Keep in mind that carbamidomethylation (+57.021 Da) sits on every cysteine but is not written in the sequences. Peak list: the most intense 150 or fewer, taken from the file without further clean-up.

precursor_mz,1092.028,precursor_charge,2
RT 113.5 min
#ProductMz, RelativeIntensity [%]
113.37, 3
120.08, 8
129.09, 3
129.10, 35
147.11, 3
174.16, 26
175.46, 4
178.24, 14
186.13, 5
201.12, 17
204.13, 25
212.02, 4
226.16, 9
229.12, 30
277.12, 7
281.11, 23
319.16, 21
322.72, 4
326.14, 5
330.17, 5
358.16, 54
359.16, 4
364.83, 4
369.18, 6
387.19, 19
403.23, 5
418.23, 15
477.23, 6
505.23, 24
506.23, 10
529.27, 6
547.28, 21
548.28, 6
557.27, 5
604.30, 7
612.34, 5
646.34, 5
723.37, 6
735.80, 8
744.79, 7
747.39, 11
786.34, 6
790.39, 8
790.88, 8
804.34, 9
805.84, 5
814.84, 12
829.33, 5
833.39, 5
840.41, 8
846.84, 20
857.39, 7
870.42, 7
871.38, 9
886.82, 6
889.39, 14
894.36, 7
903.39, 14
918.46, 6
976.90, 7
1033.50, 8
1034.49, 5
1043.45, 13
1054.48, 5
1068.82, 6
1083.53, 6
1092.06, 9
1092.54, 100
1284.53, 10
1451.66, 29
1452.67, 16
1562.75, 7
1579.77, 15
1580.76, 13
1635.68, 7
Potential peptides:
#1 DLEFVKGENQFETVEVDGK (prob. 0.99)
Modifications: none | Chemical formula: C96H147N23O35 | Matched intensity: 45% | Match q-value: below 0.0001 | From protein: Elongation factor 2 (eef-2, P29691) | Protein's organism: Caenorhabditis elegans | Observed mass: 2182.041 Da | Order taken from the database: D1-L2, G7-E8, N9-E12
What each peak is:
120.08	immonium F
129.10	y1-H2O
147.11	y1
186.13	y2-H2O
201.12	a2
204.13	y2
229.12	b2
277.12	internal EF
319.16	y3
330.17	a3
358.16	b3
418.23	y4
505.23	b4
506.23	internal QFET
529.27	y5-H2O
547.28	y5
548.28	y5 M+1
604.30	b5
646.34	y6
747.39	y7
790.39	y14(2+)
918.46	b8
1083.53	precursor-NH3(2+)
1451.66	y13
1452.67	y13 M+1
1562.75	y14-NH3
1579.77	y14

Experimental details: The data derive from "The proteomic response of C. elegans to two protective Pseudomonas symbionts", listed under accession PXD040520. The sample was prepared from Caenorhabditis elegans. Conditions of this sample: material: whole body; genotype: wild type; treatment: Escherichia coli OP50 (control); time: 12 h post L4 (young adult); medium: peptone-free medium plates. Protease used: trypsin. The mass spectrometer used was Orbitrap Fusion Lumos, with HCD as the fragmentation method.